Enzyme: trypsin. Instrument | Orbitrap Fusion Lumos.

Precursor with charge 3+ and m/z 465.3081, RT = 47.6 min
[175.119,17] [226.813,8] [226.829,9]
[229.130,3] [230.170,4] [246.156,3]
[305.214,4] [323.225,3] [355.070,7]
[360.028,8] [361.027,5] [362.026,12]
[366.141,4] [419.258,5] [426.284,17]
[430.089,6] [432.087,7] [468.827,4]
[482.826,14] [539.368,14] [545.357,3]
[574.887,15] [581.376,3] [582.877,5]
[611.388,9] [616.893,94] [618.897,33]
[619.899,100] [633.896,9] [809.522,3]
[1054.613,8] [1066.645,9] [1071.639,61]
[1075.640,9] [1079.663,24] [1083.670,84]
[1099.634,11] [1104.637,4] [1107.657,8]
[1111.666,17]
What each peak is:
175.12: y1
229.13: y2-NH3
246.16: y2
305.21: tag ion
419.26: b1
426.28: b2++
482.83: b3++
539.37: b4++
574.89: b5++
Best hit: (tmtpro)-NK(tmtpro)LLAAR, probability 90%
Modified residues: a TMTpro tag on the N-terminus and a TMTpro tag on K2; Precursor mass error: -2.7 ppm; Matched intensity: 14%; Residues the ladder does not order: none